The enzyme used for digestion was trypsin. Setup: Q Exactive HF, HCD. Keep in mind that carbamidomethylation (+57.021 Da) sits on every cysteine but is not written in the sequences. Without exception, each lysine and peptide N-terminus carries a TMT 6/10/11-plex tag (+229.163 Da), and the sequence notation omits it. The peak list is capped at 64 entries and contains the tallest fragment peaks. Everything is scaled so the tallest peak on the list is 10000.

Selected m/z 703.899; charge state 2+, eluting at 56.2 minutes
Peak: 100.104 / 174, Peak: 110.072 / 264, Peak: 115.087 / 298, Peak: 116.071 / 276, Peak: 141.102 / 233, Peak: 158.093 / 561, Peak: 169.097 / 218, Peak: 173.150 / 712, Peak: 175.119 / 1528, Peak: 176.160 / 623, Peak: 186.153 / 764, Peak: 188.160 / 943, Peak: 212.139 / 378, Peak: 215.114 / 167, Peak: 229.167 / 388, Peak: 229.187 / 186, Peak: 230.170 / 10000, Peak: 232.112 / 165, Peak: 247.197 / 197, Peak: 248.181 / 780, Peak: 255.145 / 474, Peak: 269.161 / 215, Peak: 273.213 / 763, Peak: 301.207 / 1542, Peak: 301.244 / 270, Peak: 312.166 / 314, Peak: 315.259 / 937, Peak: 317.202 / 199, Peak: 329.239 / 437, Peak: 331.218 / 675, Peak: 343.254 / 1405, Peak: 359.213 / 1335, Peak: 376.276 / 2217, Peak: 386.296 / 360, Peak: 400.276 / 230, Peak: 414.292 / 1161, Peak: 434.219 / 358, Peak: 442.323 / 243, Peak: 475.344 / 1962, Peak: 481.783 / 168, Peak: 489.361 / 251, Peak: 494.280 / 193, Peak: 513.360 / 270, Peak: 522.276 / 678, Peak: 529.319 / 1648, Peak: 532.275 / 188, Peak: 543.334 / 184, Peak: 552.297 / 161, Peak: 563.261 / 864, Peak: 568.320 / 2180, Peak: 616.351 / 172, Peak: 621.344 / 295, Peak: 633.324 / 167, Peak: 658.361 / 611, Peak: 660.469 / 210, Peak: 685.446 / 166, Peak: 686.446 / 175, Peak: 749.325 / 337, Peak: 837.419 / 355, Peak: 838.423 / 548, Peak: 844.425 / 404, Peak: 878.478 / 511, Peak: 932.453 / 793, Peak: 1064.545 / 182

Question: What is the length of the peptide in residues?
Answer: It contains 10 residues.

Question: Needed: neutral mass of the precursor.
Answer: That works out to 1405.783 Da: (m/z − 1.00728) × 2.

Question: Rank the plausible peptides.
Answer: LADSGSGDVK
Match confidence: high, 99%

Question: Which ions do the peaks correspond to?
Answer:
376.276 → y1
475.344 → y2
878.478 → y7
1064.545 → y9
343.254 → b1
414.292 → b2
529.319 → b3
616.351 → b4
932.453 → b8
315.259 → a1
386.296 → a2
230.170 → tag ion
Apparently also in the isolation window: ALEDADECVR, charge 2, m/z 703.84; its peaks: y1 175.119, y3 434.219, b3 543.334, y4 563.261, b4 658.361, y6 749.325, b6 844.425